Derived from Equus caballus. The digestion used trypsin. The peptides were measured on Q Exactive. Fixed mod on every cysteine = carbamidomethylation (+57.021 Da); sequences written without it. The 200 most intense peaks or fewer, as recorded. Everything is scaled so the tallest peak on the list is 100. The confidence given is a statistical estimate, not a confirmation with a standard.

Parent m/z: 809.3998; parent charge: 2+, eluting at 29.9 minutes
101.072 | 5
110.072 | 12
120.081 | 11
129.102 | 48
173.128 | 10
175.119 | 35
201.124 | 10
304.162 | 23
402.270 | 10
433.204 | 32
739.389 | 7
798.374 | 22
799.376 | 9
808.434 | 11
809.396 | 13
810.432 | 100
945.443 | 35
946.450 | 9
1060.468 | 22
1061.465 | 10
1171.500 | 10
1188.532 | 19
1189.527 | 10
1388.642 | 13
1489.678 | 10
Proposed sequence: KTSLQDFHLDEER, 99%
Elemental formula: C69H108N20O25 | Monoisotopic mass: 1616.7794 Da | Precursor error: +3.5 ppm | Bonds covered: 9 of 12 | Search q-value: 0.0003 | Measured neutral mass: 1616.785 Da | Order not shown by the fragments: S3-L4, H8-D10
Peak annotations:
mz,ion
101.07,imm. Q
110.07,imm. H
120.08,imm. F
173.13,internal SL-CO
175.12,y1
201.12,internal SL
304.16,y2
433.20,y3
798.37,y6
799.38,y6 isotope
809.40,prec^2+
945.44,y7
946.45,y7 isotope
1060.47,y8
1061.47,y8 isotope
1171.50,y9-NH3
1188.53,y9
1189.53,y9 isotope
1388.64,y11
1489.68,y12